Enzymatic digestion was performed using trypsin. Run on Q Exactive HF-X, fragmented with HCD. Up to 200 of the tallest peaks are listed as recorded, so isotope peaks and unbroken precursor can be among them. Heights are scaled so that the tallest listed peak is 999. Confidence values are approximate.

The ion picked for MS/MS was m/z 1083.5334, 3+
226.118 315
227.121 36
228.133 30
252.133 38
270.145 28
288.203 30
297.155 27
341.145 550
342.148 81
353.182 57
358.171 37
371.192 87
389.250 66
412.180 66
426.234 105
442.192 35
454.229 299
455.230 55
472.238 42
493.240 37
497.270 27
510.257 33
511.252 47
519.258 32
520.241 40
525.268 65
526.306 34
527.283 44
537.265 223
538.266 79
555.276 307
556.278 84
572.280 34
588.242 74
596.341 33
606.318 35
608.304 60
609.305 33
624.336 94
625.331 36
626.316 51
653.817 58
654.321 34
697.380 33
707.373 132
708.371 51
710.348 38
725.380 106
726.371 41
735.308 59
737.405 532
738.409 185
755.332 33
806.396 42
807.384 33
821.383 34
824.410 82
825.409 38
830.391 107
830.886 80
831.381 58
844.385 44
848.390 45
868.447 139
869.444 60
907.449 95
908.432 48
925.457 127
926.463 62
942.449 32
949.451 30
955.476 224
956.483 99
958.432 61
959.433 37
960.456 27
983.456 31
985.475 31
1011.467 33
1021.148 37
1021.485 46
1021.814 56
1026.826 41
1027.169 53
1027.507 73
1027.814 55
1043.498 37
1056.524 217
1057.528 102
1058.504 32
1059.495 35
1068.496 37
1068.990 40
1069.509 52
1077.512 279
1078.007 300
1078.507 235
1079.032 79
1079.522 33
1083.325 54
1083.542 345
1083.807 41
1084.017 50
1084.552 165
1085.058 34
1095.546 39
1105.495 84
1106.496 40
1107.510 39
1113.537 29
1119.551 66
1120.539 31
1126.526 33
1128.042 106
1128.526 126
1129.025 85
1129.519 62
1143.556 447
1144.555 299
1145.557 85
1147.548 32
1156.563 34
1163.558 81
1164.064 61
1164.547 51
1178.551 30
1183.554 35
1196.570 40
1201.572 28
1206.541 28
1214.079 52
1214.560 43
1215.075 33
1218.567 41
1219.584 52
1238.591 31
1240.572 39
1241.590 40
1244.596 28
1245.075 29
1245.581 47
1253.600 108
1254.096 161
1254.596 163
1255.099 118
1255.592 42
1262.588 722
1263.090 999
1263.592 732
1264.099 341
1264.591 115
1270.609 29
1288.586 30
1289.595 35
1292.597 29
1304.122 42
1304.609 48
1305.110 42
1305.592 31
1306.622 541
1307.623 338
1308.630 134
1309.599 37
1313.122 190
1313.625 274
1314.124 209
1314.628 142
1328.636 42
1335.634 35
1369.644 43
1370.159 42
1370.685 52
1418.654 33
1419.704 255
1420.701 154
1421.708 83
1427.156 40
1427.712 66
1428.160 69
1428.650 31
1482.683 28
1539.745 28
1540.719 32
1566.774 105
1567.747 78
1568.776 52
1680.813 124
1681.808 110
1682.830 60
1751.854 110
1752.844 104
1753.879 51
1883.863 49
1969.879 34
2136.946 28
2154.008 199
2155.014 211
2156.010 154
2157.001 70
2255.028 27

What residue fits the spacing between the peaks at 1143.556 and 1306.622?
gap=163.066; residue=tyrosine (Y); residue mass=163.063

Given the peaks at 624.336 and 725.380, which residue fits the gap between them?
The step is 101.044; threonine (T) has residue mass 101.048 and matches it.

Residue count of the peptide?
30 amino acid residues.

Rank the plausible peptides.
VAPQDLTPTATPSSMANFLYSTSMPNHTIR (firm, 99%)

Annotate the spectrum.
{"288.20": "y2 +IR", "389.25": "y3 +T", "526.31": "y4 +H", "737.41": "y6 +PN", "868.45": "y7 +M", "955.48": "y8 +S", "1056.52": "y9 +T", "1143.56": "y10 +S", "572.28": "y10^2", "1306.62": "y11 +Y", "653.82": "y11^2", "1419.70": "y12 +L", "710.35": "y12^2", "1566.77": "y13 +F", "1680.81": "y14 +N", "1751.85": "y15 +A", "985.48": "y17^2 +SM", "2154.01": "y19 +PS", "1077.51": "y19^2", "2255.03": "y20 +T", "1128.04": "y20^2", "1163.56": "y21^2 +A", "1214.08": "y22^2 +T", "1262.59": "y23^2 +P", "1313.12": "y24^2 +T", "1369.64": "y25^2 +L", "1427.16": "y26^2 +D", "1539.75": "y28^2 +PQ", "1026.83": "y28^3", "511.25": "b5", "624.34": "b6 +L", "725.38": "b7 +T", "1568.78": "b16", "1126.53": "y10-17", "1289.60": "y11-17", "1068.50": "y19-18^2", "1253.60": "y23-18^2", "1304.12": "y24-18^2", "1418.65": "y26-17^2", "1482.68": "y27-17^2", "493.24": "b5-18", "606.32": "b6-18", "707.37": "b7-18", "596.34": "a6", "226.12": "PQ internal", "252.13": "PTA-18 internal", "270.15": "PTA internal", "297.16": "APQ internal", "341.15": "PQD internal", "371.19": "TPTA internal", "412.18": "APQD internal", "454.23": "PQDL internal", "538.27": "NFLY internal", "555.28": "PQDLT internal", "588.24": "PSSMAN internal", "227.12": "PQ internal iso1", "342.15": "PQD internal iso1", "455.23": "PQDL internal iso1", "556.28": "PQDLT internal iso1", "654.32": "y11^2 iso1", "708.37": "b7-18 iso1", "738.41": "y6 iso1", "869.44": "y7 iso1", "956.48": "y8 iso1", "1027.17": "y28^3 iso1", "1027.51": "y28^3 iso2", "1057.53": "y9 iso1", "1068.99": "y19-18^2 iso1", "1078.01": "y19^2 iso1", "1078.51": "y19^2 iso2", "1144.56": "y10 iso1", "1145.56": "y10 iso2", "1164.06": "y21^2 iso1", "1254.10": "y23-18^2 iso1", "1254.60": "y23-18^2 iso2", "1255.10": "y23-18^2 iso3", "1263.09": "y23^2 iso1", "1263.59": "y23^2 iso2", "1264.10": "y23^2 iso3", "1307.62": "y11 iso1", "1308.63": "y11 iso2", "1313.63": "y24^2 iso1", "1314.12": "y24^2 iso2", "1314.63": "y24^2 iso3", "1420.70": "y12 iso1", "1421.71": "y12 iso2", "1681.81": "y14 iso1", "1752.84": "y15 iso1", "2155.01": "y19 iso1", "2156.01": "y19 iso2", "2157.00": "y19 iso3"}